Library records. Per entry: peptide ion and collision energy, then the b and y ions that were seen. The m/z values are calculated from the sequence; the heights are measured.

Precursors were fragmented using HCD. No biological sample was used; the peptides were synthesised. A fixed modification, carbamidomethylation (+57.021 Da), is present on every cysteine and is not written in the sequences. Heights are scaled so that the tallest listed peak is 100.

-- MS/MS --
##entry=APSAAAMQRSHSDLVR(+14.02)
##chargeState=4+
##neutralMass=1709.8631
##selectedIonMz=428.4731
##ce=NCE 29
169.097(11) b2+
189.135(9) y1+
256.129(5) b3+
288.203(6) y2+
327.166(4) b4+
398.203(2) b5+
401.287(17) y3+
414.884(5) y10+++
438.563(12) y11+++
462.242(35) y12+++
485.921(26) y13+++
492.273(5) y8++
514.932(55) y14+++
516.314(10) y4+
547.283(14) y15+++
556.302(28) y9++
603.346(11) y5+
621.822(49) y10++
657.341(79) y11++
692.859(100) y12++
728.378(28) y13++
771.894(34) y14++

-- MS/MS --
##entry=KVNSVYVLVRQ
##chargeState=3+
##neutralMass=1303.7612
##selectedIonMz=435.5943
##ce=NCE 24
147.076(7) y1+
201.627(2) y3++
258.169(13) y4++
264.661(2) b5++
303.178(11) y2+
307.703(6) y5++
346.192(4) b6++
389.235(4) y6++
395.727(2) b7++
402.246(57) y3+
429.246(15) b4+
515.330(100) y4+
528.314(44) b5+
579.853(4) b10++
614.398(38) y5+
691.377(55) b6+
777.462(21) y6+
790.446(24) b7+
903.530(2) b8+

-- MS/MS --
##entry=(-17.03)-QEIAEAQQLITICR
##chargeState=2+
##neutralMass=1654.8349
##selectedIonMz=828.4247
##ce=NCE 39
175.119(89) y1+
241.082(16) b2+
335.150(36) y2+
354.166(100) b3+
425.203(45) b4+
448.234(22) y3+
549.281(81) y4+
554.246(21) b5+
616.327(6) y10++
625.283(9) b6+
662.365(42) y5+
775.449(32) y6+
903.508(24) y7+
1031.567(28) y8+
1102.604(33) y9+
1231.646(10) y10+

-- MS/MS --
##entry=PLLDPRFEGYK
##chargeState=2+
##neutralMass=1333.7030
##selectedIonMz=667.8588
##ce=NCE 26
147.113(10) y1+
211.144(28) b2+
310.176(3) y2+
324.228(7) b3+
367.198(11) y3+
439.255(69) b4+
448.735(16) y7++
562.790(9) y9++
594.806(3) b10++
619.332(10) y10++
896.462(100) y7+
968.520(7) b8+
1011.489(10) y8+
1025.542(3) b9+
1124.573(14) y9+
1188.605(10) b10+
1237.658(4) y10+

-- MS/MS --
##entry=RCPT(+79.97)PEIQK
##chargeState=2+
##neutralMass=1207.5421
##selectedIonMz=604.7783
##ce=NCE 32
147.113(45) y1+
259.153(6) y4++
275.171(45) y2+
317.139(44) b2+
388.255(36) y3+
595.206(11) b4+
614.351(100) y5+
821.301(63) b6+
892.418(9) y7+
934.385(55) b7+
1062.444(26) b8+

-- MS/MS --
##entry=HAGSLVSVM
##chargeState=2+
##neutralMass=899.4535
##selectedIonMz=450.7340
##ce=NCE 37
150.058(100) y1+
209.103(70) b2+
249.127(18) y2+
266.125(13) b3+
326.674(5) b7++
353.157(43) b4+
466.241(93) b5+
565.309(38) b6+
635.343(23) y6+
652.341(25) b7+

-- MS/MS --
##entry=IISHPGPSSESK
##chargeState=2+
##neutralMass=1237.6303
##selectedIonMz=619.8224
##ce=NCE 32
147.113(8) y1+
227.175(9) b2+
234.145(20) y2+
314.207(3) b3+
394.693(3) y8++
450.219(2) y4+
451.266(14) b4+
463.222(11) y9++
506.738(19) y10++
563.280(8) y11++
605.341(1) b6+
634.304(7) y6+
691.326(10) y7+
788.378(100) y8+
925.437(4) y9+
1005.500(9) b10+
1012.469(24) y10+
1092.532(2) b11+
1125.553(1) y11+

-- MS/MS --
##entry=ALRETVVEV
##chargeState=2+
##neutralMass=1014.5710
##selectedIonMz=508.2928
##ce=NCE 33
118.086(30) y1+
185.128(2) b2+
247.129(9) y2+
335.698(2) b6++
341.230(4) b3+
346.197(2) y3+
470.272(3) b4+
571.320(18) b5+
670.388(100) b6+
769.457(91) b7+
831.457(1) y7+
898.499(55) b8+

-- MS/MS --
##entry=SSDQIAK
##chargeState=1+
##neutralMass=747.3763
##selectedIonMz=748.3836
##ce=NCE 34
147.113(9) y1+
175.071(15) b2+
218.150(27) y2+
290.098(19) b3+
331.234(23) y3+
418.157(100) b4+
459.293(12) y4+
531.241(24) b5+
574.320(5) y5+
602.278(5) b6+
661.352(2) y6+

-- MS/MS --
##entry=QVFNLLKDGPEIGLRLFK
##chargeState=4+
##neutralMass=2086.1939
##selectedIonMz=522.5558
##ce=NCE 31
147.113(11) y1+
228.134(9) b2+
294.181(5) y2+
358.222(10) y9+++
367.240(3) y6++
375.203(7) b3+
377.229(2) y10+++
407.265(2) y3+
423.782(12) y7++
458.270(5) y12+++
495.964(3) y13+++
533.659(3) y14+++
536.829(43) y9++
563.366(4) y4+
565.340(78) y10++
571.673(12) y15+++
620.696(19) y16+++
622.854(100) y11++
653.719(3) y17+++
676.450(5) y5+
686.901(7) y12++
715.414(8) b6+
733.472(35) y6+
743.443(3) y13++
846.556(15) y7+
857.007(5) y15++
975.599(5) y8+
1129.673(3) y10+

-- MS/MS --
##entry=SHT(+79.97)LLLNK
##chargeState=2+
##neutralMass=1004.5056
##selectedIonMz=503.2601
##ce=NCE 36
147.113(26) y1+
225.098(100) b2+
261.156(41) y2+
374.240(22) y3+
406.112(14) b3+
459.744(7) y7++
487.324(8) y4+
519.196(17) b4+
600.408(11) y5+
632.280(16) b5+
745.364(2) b6+